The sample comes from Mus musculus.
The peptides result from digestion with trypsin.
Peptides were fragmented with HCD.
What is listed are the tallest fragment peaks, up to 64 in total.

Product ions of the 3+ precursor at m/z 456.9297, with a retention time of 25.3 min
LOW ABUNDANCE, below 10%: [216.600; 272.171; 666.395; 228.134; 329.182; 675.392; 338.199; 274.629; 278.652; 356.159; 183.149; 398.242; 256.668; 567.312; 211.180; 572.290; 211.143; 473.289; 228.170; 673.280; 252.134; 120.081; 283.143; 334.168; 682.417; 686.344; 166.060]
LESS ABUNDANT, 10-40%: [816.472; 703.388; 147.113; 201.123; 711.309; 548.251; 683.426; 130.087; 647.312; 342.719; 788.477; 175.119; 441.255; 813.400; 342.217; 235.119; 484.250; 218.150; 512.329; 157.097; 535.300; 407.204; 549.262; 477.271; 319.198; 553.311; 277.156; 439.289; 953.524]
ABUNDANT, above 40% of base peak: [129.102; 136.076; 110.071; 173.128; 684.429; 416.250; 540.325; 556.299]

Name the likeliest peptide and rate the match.
IRGNVYIHPTAK (99%)

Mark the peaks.
imm. H 110.07, y(1)-H2O 129.10, y(1)-NH3 130.09, imm. Y 136.08, y(1) 147.11, y(2)-NH3 201.12, y(2) 218.15, int. HP 235.12, y(5) 2+ 277.16, y(3) 319.20, y(4)-H2O 398.24, int. HPTA 407.20, y(4) 416.25, b(4) 441.26, b(8) 2+ 477.27, a(5) 512.33, y(5)-H2O 535.30, b(5) 540.33, y(5) 553.31, b(10)-H2O 2+ 567.31, y(6) 666.40, a(6) 675.39, b(6) 703.39, a(7) 788.48, b(7) 816.47, b(8) 953.52

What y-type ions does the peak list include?
y1, y2, y3, y4, y5 and y6.

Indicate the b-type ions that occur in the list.
b4, b5, b6, b7 and b8.

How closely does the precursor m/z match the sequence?
By calculation the m/z is 456.9297, which means an error of -0.1 ppm.